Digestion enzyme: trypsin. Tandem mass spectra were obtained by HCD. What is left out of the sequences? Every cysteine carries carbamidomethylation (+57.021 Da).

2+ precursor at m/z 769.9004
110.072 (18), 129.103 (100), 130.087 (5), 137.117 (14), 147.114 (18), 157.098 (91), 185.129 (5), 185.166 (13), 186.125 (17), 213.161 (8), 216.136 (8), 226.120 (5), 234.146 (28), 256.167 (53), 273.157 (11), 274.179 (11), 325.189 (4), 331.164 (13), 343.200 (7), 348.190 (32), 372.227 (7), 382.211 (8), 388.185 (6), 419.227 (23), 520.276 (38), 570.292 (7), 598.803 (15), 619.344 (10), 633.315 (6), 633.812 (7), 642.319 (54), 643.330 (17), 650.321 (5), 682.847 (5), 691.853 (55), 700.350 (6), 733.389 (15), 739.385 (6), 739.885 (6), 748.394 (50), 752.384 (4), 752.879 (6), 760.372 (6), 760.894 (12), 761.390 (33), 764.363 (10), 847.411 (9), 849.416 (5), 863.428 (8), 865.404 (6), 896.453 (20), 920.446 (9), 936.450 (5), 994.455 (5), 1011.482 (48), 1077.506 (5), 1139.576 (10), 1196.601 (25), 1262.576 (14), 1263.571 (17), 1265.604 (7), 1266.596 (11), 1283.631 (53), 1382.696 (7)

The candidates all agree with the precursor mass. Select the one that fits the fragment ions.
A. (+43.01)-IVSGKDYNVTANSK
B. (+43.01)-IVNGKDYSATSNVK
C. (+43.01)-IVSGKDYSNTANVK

Which one? A, (+43.01)-IVSGKDYNVTANSK. The b and y ion matches total 21 for A, 9 for B and 16 for C.

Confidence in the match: 99%
Marked peaks: 147.114 -> y(1)+ | 234.146 -> y(2)+ | 348.190 -> y(3)+ | 419.227 -> y(4)+ | 520.276 -> y(5)+ | 619.344 -> y(6)+ | 733.389 -> y(7)+ | 896.453 -> y(8)+ | 1011.482 -> y(9)+ | 1139.576 -> y(10)+ | 570.292 -> y(10)++ | 1196.601 -> y(11)+ | 598.803 -> y(11)++ | 1283.631 -> y(12)+ | 642.319 -> y(12)++ | 1382.696 -> y(13)+ | 691.853 -> y(13)++ | 157.098 -> b(1)+ | 256.167 -> b(2)+ | 343.200 -> b(3)+ | 920.446 -> b(8)+ | 130.087 -> y(1)-NH3+ | 216.136 -> y(2)-H2O+ | 331.164 -> y(3)-NH3+ | 994.455 -> y(9)-NH3+ | 1266.596 -> y(12)-NH3+ | 633.315 -> y(12)-H2O++ | 633.812 -> y(12)-NH3++ | 682.847 -> y(13)-H2O++ | 325.189 -> b(3)-H2O+ | 382.211 -> b(4)-H2O+ | 129.103 -> a(1)+ | 760.894 -> precursor-H2O++ | 761.390 -> precursor-NH3++ | 186.125 -> GK internal | 273.157 -> SGK internal | 372.227 -> VSGK internal | 388.185 -> SGKD internal